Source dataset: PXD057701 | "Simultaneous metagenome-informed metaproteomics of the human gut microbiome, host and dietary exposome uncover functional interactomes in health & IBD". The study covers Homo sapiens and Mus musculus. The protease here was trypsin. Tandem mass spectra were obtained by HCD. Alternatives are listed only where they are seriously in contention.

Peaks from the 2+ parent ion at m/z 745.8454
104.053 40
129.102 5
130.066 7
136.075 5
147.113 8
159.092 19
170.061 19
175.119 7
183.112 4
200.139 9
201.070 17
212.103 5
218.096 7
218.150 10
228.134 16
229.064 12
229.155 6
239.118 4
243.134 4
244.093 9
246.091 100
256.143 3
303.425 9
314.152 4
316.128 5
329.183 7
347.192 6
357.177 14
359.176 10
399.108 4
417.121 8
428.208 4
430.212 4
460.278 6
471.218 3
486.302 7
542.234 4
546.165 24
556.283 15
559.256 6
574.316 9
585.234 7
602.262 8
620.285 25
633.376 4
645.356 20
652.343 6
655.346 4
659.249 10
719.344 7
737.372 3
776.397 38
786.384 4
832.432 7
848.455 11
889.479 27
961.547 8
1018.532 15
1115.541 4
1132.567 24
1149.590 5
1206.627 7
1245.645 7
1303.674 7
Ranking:
- C[Pyro-carbamidomethyl]SWEILVPSM[Oxidation]NR, probability 60%
Fragment annotation: 104.05 = imm. M, 159.09 = imm. W, 175.12 = y1, 399.11 = b3-H2O, 417.12 = b3, 546.17 = b4, 556.28 = y5-CH4SO, 620.29 = y5, 659.25 = b5, 719.34 = y6, 832.43 = y7